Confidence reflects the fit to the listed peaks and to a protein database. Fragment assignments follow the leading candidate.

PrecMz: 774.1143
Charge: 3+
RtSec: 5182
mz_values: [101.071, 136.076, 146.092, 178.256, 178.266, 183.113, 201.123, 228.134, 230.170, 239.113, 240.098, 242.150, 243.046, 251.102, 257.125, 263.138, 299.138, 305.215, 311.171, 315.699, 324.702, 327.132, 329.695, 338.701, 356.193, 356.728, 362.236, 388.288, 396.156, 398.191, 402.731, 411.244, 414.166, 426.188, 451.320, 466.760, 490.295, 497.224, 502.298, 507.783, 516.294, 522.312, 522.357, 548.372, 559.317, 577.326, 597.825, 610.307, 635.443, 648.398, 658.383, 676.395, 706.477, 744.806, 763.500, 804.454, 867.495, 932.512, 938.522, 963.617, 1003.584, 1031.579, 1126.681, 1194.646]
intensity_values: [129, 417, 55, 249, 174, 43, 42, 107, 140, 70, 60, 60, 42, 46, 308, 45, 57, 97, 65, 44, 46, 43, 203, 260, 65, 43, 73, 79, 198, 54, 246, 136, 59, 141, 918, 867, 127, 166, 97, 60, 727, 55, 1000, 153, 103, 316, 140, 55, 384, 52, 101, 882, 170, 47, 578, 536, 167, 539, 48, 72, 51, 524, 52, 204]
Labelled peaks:
- y1 +K[+304.2071], 451.320
- y2 +A, 522.357
- y3 +L, 635.443
- y4 +A, 706.477
- y5 +G, 763.500
- y7 +SI, 963.617
- y8 +Y, 1126.681
- b1 +[+304.2071]-G, 362.236
- b2 +Q, 490.295
- b3 +S, 577.326
- b4 +V, 676.395
- b5 +Q, 804.454
- b6 +Q, 932.512
- b7 +V, 1031.579
- b8 +Y, 1194.646
- b3-18, 559.317
- b4-18, 658.383
- a4, 648.398
- a7, 1003.584
- int(SI-18), 183.113
- int(SI), 201.123
- int(VQ), 228.134
- int(IGA), 242.150
- int(YS), 251.102
- int(QQ), 257.125
- int(VY), 263.138
- int(YY-28), 299.138
- int(YY), 327.132
- int(VQQ), 356.193
- int(YYS-18), 396.156
- int(YYS), 414.166
- imm Q, 101.071
- imm Y, 136.076
- tag ion, 305.215
Match: [+304.2071]-GQSVQQVYYSIGALAK[+304.2071]
How sure: 0.99
Formula: C93[13C]14H172N22[15N]4O30
Mass error: +5.5 ppm
Backbone bonds with an ion: 14 of 15
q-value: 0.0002
Organism: Mus musculus
Neutral mass: 2319.321 Da
Order taken from the database: S10-I11

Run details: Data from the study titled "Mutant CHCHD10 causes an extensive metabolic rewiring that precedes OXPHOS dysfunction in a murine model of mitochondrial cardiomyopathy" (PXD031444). Source species: Mus musculus. Experimental condition: material: heart. Proteolysis was carried out with trypsin. Fragmentation was carried out by HCD, with Orbitrap Fusion Lumos as the instrument.